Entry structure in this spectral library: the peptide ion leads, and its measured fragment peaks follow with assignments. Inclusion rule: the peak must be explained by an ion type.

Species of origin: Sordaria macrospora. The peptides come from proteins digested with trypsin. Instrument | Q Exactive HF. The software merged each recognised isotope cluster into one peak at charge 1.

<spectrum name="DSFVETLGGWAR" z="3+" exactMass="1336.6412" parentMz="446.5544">
<ions>
<Peak moz="102.056" RelativeIntensity="3" ion="immonium E"/>
<Peak moz="115.051" RelativeIntensity="3" ion="internal GG"/>
<Peak moz="120.081" RelativeIntensity="35" ion="immonium F"/>
<Peak moz="158.093" RelativeIntensity="3" ion="y1-NH3+"/>
<Peak moz="159.092" RelativeIntensity="13" ion="immonium W"/>
<Peak moz="175.072" RelativeIntensity="12" ion="a2+"/>
<Peak moz="175.119" RelativeIntensity="15" ion="y1+"/>
<Peak moz="201.124" RelativeIntensity="3" ion="internal VE-CO"/>
<Peak moz="203.067" RelativeIntensity="6" ion="b2+"/>
<Peak moz="207.114" RelativeIntensity="2" ion="internal SF-CO"/>
<Peak moz="208.108" RelativeIntensity="7" ion="y3-NH3++"/>
<Peak moz="216.115" RelativeIntensity="3" ion="internal GW-CO"/>
<Peak moz="216.621" RelativeIntensity="3" ion="y3++"/>
<Peak moz="219.150" RelativeIntensity="11" ion="internal FV-CO"/>
<Peak moz="229.121" RelativeIntensity="5" ion="internal VE"/>
<Peak moz="235.108" RelativeIntensity="3" ion="internal SF"/>
<Peak moz="244.108" RelativeIntensity="3" ion="internal GW"/>
<Peak moz="245.132" RelativeIntensity="1" ion="y4++"/>
<Peak moz="246.157" RelativeIntensity="15" ion="y2+"/>
<Peak moz="247.143" RelativeIntensity="5" ion="internal FV"/>
<Peak moz="301.130" RelativeIntensity="6" ion="internal GGW"/>
<Peak moz="312.155" RelativeIntensity="5" ion="internal VET-H2O"/>
<Peak moz="330.165" RelativeIntensity="3" ion="internal VET"/>
<Peak moz="332.125" RelativeIntensity="20" ion="b3-H2O+"/>
<Peak moz="350.135" RelativeIntensity="13" ion="b3+"/>
<Peak moz="376.188" RelativeIntensity="2" ion="internal FVE"/>
<Peak moz="415.209" RelativeIntensity="2" ion="y3-NH3+"/>
<Peak moz="432.237" RelativeIntensity="11" ion="y3+"/>
<Peak moz="449.204" RelativeIntensity="8" ion="b4+"/>
<Peak moz="489.259" RelativeIntensity="17" ion="y4+"/>
<Peak moz="529.252" RelativeIntensity="4" ion="y5-NH3+"/>
<Peak moz="546.280" RelativeIntensity="100" ion="y5+"/>
<Peak moz="578.247" RelativeIntensity="2" ion="b5+"/>
<Peak moz="659.363" RelativeIntensity="10" ion="y6+"/>
<Peak moz="661.279" RelativeIntensity="3" ion="b6-H2O+"/>
<Peak moz="679.294" RelativeIntensity="2" ion="b6+"/>
<Peak moz="760.409" RelativeIntensity="6" ion="y7+"/>
<Peak moz="889.456" RelativeIntensity="7" ion="y8+"/>
</ions>
</spectrum>
Certainty: high, 99%

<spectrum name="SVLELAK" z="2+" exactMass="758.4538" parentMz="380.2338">
<ions>
<Peak moz="60.045" RelativeIntensity="5" ion="a1+"/>
<Peak moz="72.082" RelativeIntensity="21" ion="immonium V"/>
<Peak moz="84.045" RelativeIntensity="3" ion="immonium E-H2O"/>
<Peak moz="84.081" RelativeIntensity="5" ion="immonium K-NH3"/>
<Peak moz="86.097" RelativeIntensity="65" ion="immonium L/I"/>
<Peak moz="129.103" RelativeIntensity="9" ion="y1-H2O+"/>
<Peak moz="130.087" RelativeIntensity="6" ion="y1-NH3+"/>
<Peak moz="147.113" RelativeIntensity="13" ion="y1+"/>
<Peak moz="159.113" RelativeIntensity="100" ion="a2+"/>
<Peak moz="185.129" RelativeIntensity="1" ion="internal LA"/>
<Peak moz="187.108" RelativeIntensity="21" ion="b2+"/>
<Peak moz="200.140" RelativeIntensity="3" ion="y2-H2O+"/>
<Peak moz="201.124" RelativeIntensity="5" ion="y2-NH3+"/>
<Peak moz="215.139" RelativeIntensity="6" ion="internal LE-CO"/>
<Peak moz="218.151" RelativeIntensity="12" ion="y2+"/>
<Peak moz="243.135" RelativeIntensity="17" ion="internal LE"/>
<Peak moz="331.235" RelativeIntensity="13" ion="y3+"/>
<Peak moz="356.219" RelativeIntensity="9" ion="internal LEL"/>
<Peak moz="442.267" RelativeIntensity="2" ion="y4-H2O+"/>
<Peak moz="460.278" RelativeIntensity="6" ion="y4+"/>
<Peak moz="573.363" RelativeIntensity="35" ion="y5+"/>
</ions>
</spectrum>
Certainty: high, 99%

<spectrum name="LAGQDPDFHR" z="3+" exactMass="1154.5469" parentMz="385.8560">
<ions>
<Peak moz="84.045" RelativeIntensity="7" ion="immonium Q-NH3"/>
<Peak moz="86.097" RelativeIntensity="95" ion="immonium L/I"/>
<Peak moz="101.072" RelativeIntensity="15" ion="immonium Q"/>
<Peak moz="110.072" RelativeIntensity="55" ion="immonium H"/>
<Peak moz="120.081" RelativeIntensity="17" ion="immonium F"/>
<Peak moz="129.066" RelativeIntensity="10" ion="internal AG"/>
<Peak moz="157.134" RelativeIntensity="28" ion="a2+"/>
<Peak moz="158.093" RelativeIntensity="4" ion="y1-NH3+"/>
<Peak moz="175.119" RelativeIntensity="32" ion="y1+"/>
<Peak moz="185.129" RelativeIntensity="11" ion="b2+"/>
<Peak moz="186.088" RelativeIntensity="17" ion="internal GQ"/>
<Peak moz="213.088" RelativeIntensity="16" ion="internal DP"/>
<Peak moz="244.093" RelativeIntensity="7" ion="internal QD"/>
<Peak moz="301.115" RelativeIntensity="9" ion="internal GQD"/>
<Peak moz="312.178" RelativeIntensity="10" ion="y2+"/>
<Peak moz="372.151" RelativeIntensity="4" ion="internal AGQD"/>
<Peak moz="459.246" RelativeIntensity="35" ion="y3+"/>
<Peak moz="574.275" RelativeIntensity="14" ion="y4+"/>
<Peak moz="654.302" RelativeIntensity="4" ion="y5-NH3+"/>
<Peak moz="671.327" RelativeIntensity="100" ion="y5+"/>
<Peak moz="786.353" RelativeIntensity="11" ion="y6+"/>
<Peak moz="897.388" RelativeIntensity="8" ion="y7-NH3+"/>
</ions>
</spectrum>
Certainty: high, 99%

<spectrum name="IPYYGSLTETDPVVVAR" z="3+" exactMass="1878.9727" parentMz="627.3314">
<ions>
<Peak moz="136.076" RelativeIntensity="10" ion="immonium Y"/>
<Peak moz="175.119" RelativeIntensity="15" ion="y1+"/>
<Peak moz="211.145" RelativeIntensity="3" ion="b2+"/>
<Peak moz="246.156" RelativeIntensity="3" ion="y2+"/>
<Peak moz="296.199" RelativeIntensity="4" ion="internal PVV"/>
<Peak moz="345.226" RelativeIntensity="9" ion="y3+"/>
<Peak moz="424.186" RelativeIntensity="4" ion="internal PYY"/>
<Peak moz="444.293" RelativeIntensity="31" ion="y4+"/>
<Peak moz="481.207" RelativeIntensity="4" ion="internal PYYG"/>
<Peak moz="537.273" RelativeIntensity="3" ion="b4+"/>
<Peak moz="543.363" RelativeIntensity="14" ion="y5+"/>
<Peak moz="640.415" RelativeIntensity="100" ion="y6+"/>
<Peak moz="653.333" RelativeIntensity="4" ion="a6+"/>
<Peak moz="663.308" RelativeIntensity="9" ion="b6-H2O+"/>
<Peak moz="681.323" RelativeIntensity="9" ion="b6+"/>
<Peak moz="755.442" RelativeIntensity="8" ion="y7+"/>
<Peak moz="766.410" RelativeIntensity="4" ion="a7+"/>
<Peak moz="794.414" RelativeIntensity="6" ion="b7+"/>
<Peak moz="856.490" RelativeIntensity="5" ion="y8+"/>
<Peak moz="877.447" RelativeIntensity="10" ion="b8-H2O+"/>
<Peak moz="1240.565" RelativeIntensity="3" ion="b11+"/>
</ions>
</spectrum>
Certainty: high, 99%

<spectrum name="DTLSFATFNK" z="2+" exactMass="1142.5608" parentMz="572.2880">
<ions>
<Peak moz="84.082" RelativeIntensity="8" ion="immonium K-NH3"/>
<Peak moz="86.097" RelativeIntensity="100" ion="immonium L/I"/>
<Peak moz="88.040" RelativeIntensity="4" ion="a1+"/>
<Peak moz="120.081" RelativeIntensity="22" ion="immonium F"/>
<Peak moz="129.103" RelativeIntensity="25" ion="y1-H2O+"/>
<Peak moz="130.087" RelativeIntensity="6" ion="y1-NH3+"/>
<Peak moz="147.113" RelativeIntensity="11" ion="y1+"/>
<Peak moz="173.093" RelativeIntensity="4" ion="internal AT"/>
<Peak moz="173.129" RelativeIntensity="9" ion="internal LS-CO"/>
<Peak moz="183.113" RelativeIntensity="3" ion="internal LS-H2O"/>
<Peak moz="187.144" RelativeIntensity="14" ion="internal TL-CO"/>
<Peak moz="189.087" RelativeIntensity="42" ion="a2+"/>
<Peak moz="199.072" RelativeIntensity="37" ion="b2-H2O+"/>
<Peak moz="201.124" RelativeIntensity="14" ion="internal LS"/>
<Peak moz="215.139" RelativeIntensity="5" ion="internal TL"/>
<Peak moz="217.082" RelativeIntensity="41" ion="b2+"/>
<Peak moz="219.113" RelativeIntensity="4" ion="internal FA"/>
<Peak moz="221.129" RelativeIntensity="3" ion="internal TF-CO"/>
<Peak moz="244.130" RelativeIntensity="9" ion="y2-NH3+"/>
<Peak moz="249.125" RelativeIntensity="4" ion="internal TF"/>
<Peak moz="261.156" RelativeIntensity="29" ion="y2+"/>
<Peak moz="302.151" RelativeIntensity="5" ion="internal FAT-H2O"/>
<Peak moz="306.147" RelativeIntensity="4" ion="internal SFA"/>
<Peak moz="312.156" RelativeIntensity="25" ion="b3-H2O+"/>
<Peak moz="320.160" RelativeIntensity="5" ion="internal FAT"/>
<Peak moz="399.187" RelativeIntensity="11" ion="b4-H2O+"/>
<Peak moz="407.193" RelativeIntensity="4" ion="internal SFAT"/>
<Peak moz="408.226" RelativeIntensity="22" ion="y3+"/>
<Peak moz="509.273" RelativeIntensity="26" ion="y4+"/>
<Peak moz="562.298" RelativeIntensity="3" ion="y5-H2O+"/>
<Peak moz="563.282" RelativeIntensity="3" ion="precursor-H2O++"/>
<Peak moz="580.310" RelativeIntensity="24" ion="y5+"/>
<Peak moz="727.380" RelativeIntensity="27" ion="y6+"/>
<Peak moz="796.399" RelativeIntensity="3" ion="y7-H2O+"/>
<Peak moz="814.412" RelativeIntensity="51" ion="y7+"/>
<Peak moz="927.489" RelativeIntensity="17" ion="y8+"/>
</ions>
</spectrum>
Certainty: high, 99%